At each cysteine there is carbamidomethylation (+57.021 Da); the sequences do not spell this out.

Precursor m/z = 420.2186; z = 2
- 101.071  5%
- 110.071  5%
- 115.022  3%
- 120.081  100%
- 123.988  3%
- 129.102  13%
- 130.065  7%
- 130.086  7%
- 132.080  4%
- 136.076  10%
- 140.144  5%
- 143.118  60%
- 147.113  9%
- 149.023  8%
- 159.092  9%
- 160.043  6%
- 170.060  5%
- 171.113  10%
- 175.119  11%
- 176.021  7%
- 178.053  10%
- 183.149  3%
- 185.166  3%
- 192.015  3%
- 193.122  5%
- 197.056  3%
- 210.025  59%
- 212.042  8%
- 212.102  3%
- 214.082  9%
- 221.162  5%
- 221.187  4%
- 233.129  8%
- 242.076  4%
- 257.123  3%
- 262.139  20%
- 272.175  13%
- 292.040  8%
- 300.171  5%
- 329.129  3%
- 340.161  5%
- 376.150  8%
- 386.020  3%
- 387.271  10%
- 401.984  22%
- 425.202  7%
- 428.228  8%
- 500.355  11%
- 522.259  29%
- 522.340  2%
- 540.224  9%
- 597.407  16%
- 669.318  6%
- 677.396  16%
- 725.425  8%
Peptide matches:
- GLFPYDK: 0.99
Mods: none | Monoisotopic mass: 838.4225 Da | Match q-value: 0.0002 | Neutral mass: 838.423 Da
Labelled peaks: 120.081 -> immonium F, 129.102 -> y1-H2O, 130.086 -> y1-NH3, 136.076 -> immonium Y, 143.118 -> a2, 147.113 -> y1, 171.113 -> b2, 262.139 -> y2, 300.171 -> b3-H2O, 376.150 -> PYD internal, 425.202 -> y3, 522.259 -> y4, 669.318 -> y5

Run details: Protease for the digest: trypsin. Mass spectrometer used: Orbitrap Fusion. Multiply charged fragments may be listed at their singly charged m/z, since the data were charge-deconvoluted.